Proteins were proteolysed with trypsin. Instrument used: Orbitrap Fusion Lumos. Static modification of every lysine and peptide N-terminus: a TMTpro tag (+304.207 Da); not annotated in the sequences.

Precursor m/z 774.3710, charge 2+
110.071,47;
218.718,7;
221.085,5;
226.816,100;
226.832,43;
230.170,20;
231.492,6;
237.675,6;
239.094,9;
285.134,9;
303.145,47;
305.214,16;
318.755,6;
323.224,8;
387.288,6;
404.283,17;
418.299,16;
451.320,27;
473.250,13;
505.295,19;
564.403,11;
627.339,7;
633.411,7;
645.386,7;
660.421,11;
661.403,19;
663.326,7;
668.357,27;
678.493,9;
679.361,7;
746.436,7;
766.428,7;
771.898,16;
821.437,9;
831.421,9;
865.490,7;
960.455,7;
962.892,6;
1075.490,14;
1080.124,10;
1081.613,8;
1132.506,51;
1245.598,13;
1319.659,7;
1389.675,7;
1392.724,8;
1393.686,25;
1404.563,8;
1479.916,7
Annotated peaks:
mz,ion
303.145,y2 +HF
473.250,y4 +GI
505.295,b2 +EA
668.357,b3 +Y
831.421,b4 +Y
960.455,b5 +E
1075.490,b6 +N(deam)
1132.506,b7 +G
1245.598,b8 +I
285.134,y2-H2O
110.071,immonium H
305.214,tag ion
Call: EAYYEN(deam)GIHF
Reliability: confident
Chemical formula: C66[13C]7H99N13[15N]2O22; Calculated monoisotopic mass: 1546.7265 Da; Cleavages seen: 7 of 9; Protein match: Uncharacterized protein (Bd0885, Q6MPG9); Order not fixed by the main ion series: E1-A2, H9-F10